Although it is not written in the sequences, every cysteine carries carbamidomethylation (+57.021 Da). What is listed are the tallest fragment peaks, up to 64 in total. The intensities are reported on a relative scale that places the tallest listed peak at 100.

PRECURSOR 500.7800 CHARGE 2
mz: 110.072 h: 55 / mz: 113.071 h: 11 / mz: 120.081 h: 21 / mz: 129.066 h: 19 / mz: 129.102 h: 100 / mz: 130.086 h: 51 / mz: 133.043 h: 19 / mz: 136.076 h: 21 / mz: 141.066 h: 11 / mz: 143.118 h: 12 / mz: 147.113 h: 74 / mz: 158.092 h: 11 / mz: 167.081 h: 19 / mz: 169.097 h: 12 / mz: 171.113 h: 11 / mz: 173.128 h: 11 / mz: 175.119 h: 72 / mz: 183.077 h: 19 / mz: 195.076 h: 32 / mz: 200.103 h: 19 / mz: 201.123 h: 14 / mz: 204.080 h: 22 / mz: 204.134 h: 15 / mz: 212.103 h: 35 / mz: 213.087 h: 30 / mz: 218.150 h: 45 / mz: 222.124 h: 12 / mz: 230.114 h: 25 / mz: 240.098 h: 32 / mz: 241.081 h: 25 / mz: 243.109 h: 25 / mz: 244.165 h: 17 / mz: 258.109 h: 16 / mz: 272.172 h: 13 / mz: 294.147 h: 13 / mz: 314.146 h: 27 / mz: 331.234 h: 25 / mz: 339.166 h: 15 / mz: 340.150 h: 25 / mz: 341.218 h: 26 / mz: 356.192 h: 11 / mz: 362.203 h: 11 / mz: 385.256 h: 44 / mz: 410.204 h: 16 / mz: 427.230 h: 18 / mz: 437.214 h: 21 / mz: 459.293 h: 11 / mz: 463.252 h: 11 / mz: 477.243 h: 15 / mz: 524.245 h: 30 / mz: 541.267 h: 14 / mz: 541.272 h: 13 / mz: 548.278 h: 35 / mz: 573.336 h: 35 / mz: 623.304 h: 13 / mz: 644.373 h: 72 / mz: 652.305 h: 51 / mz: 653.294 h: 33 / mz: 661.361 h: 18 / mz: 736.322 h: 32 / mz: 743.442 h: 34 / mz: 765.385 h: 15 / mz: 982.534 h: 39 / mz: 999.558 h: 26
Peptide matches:
- QEVANQLAK - 0.90
Modifications: none
Formula: C42H73N13O15
Error: +10.5 ppm
Share of listed intensity explained: 48%
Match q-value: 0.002
Observed mass: 999.545 Da
Order taken from the database: Q1-E2
Assigned peaks: {"y1-H2O+": 129.102, "y1-NH3+": 130.086, "y1+": 147.113, "y2-NH3+": 201.123, "y2+": 218.150, "a2+": 230.114, "b2-H2O+": 240.098, "b2-NH3+": 241.081, "b2+": 258.109, "int ANQ": 314.146, "y3+": 331.234, "b3-H2O+": 339.166, "b3-NH3+": 340.150, "int NQL": 356.192, "b4-H2O+": 410.204, "int ANQL": 427.230, "y4+": 459.293, "b5-H2O+": 524.245, "y5+": 573.336, "y6+": 644.373, "b6-H2O+": 652.305, "b6-NH3+": 653.294, "y7+": 743.442, "b7-H2O+": 765.385}

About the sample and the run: Species listed for the study: Spodoptera frugiperda and Trichoplusia ni. Experimental condition: strain: Sf21; material: cells; extract: tryptic peptides, high pH reversed-phase prefractionated; method: MaxQuant Andromeda peak list, HCD FTMS. The protein sample was treated with trypsin for digestion. Fragments with a clear isotope pattern were recalculated as singly charged ions.